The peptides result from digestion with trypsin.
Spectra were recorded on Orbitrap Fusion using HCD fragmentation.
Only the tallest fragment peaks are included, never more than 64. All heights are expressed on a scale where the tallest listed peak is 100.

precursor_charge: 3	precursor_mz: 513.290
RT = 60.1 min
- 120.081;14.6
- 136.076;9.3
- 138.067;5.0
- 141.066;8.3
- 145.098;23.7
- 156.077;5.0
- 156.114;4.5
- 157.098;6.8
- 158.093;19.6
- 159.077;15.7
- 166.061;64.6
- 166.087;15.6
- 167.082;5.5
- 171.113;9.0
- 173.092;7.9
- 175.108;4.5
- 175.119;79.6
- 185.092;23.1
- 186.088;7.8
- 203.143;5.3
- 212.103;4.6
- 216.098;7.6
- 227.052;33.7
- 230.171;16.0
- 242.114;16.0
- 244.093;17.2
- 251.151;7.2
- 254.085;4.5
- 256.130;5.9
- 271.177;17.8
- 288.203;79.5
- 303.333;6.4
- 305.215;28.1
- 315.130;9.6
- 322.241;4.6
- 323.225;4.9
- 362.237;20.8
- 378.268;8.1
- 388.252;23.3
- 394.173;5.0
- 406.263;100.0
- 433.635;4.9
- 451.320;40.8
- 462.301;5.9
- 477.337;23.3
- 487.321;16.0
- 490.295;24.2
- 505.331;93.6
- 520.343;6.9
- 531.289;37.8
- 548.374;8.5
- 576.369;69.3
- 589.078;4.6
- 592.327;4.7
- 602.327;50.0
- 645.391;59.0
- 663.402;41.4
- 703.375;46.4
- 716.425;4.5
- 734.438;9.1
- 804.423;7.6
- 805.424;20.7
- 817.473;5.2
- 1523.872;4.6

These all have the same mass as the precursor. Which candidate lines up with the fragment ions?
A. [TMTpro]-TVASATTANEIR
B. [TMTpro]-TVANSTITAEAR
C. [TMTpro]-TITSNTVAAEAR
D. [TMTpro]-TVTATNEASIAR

Choice A ([TMTpro]-TVASATTANEIR).

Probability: 99%
Assigned peaks: internal-AS-H2O 141.066; internal-AT-CO 145.098; y1-NH3 158.093; internal-AS 159.077; internal-VA 171.113; internal-AT 173.092; y1 175.119; internal-AN 186.088; internal-NE-CO 216.098; internal-NE 244.093; y2-NH3 271.177; y2 288.203; tag ion 305.215; internal-ANE 315.130; a1 378.268; b1 406.263; a2 477.337; b2-H2O 487.321; b2 505.331; y4 531.289; a3 548.374; b3 576.369; y5 602.327; b4-H2O 645.391; b4 663.402; y6 703.375; b5-H2O 716.425; b5 734.438; y7 804.423; b6-H2O 817.473